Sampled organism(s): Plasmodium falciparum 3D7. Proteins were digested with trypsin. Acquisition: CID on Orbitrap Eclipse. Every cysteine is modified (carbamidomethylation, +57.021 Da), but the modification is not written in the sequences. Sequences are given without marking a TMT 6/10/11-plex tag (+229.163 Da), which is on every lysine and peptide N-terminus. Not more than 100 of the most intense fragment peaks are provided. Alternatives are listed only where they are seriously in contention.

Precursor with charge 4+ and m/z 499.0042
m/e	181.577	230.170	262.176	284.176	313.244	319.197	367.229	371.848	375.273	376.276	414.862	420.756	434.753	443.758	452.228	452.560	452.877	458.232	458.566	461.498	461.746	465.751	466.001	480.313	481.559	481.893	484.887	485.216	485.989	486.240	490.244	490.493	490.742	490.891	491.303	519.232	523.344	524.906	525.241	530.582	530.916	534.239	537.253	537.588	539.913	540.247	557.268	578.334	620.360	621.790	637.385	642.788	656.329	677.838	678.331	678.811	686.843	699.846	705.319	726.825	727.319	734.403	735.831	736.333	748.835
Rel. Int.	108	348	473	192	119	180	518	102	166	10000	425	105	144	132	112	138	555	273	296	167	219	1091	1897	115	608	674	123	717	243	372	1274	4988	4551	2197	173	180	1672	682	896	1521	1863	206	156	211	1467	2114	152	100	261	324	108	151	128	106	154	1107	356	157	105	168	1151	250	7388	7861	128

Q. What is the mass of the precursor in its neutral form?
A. Multiplying (m/z − 1.00728) by 4 gives a neutral mass of 1991.988 Da.

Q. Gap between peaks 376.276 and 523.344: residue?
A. The interval measures 147.068 and matches phenylalanine (F), residue mass 147.068.

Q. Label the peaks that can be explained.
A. y1 +K = 376.28, y2 +F = 523.34, y2^2 = 262.18, y3 +N = 637.39, y3^2 = 319.20, b1 +H = 367.23, b2 +I = 480.31, b3^2 +S = 284.18, b7^2 = 557.27, b7^3 = 371.85, b8^2 +E = 621.79, b8^3 = 414.86, b9^2 +N = 678.81, b9^3 = 452.88, b10^2 +N = 735.83, b10^3 = 490.89, b11^3 +F = 539.91, y3-17 = 620.36, y4-17 = 734.40, y9-17^2 = 705.32, y10-17^2 = 748.84, b6-98^2 = 443.76, b10-98^2 = 686.84, b10-18^2 = 726.83, b10-17^2 = 727.32, cleaved tag = 230.17, b11^3+i = 540.25, b10^2+i = 736.33

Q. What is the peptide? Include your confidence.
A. HISS(ph)IHEENNFK - 0.90; or HIS(ph)SIHEENNFK - 0.10

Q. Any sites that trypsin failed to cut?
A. No missed sites.

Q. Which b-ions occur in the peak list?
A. b1, b2, b3, b7, b8, b9, b10 and b11.

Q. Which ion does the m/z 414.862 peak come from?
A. The annotation at m/z 414.862 is b8^3, which stands for the first 8 residues (HISSIHEE), charge 3+.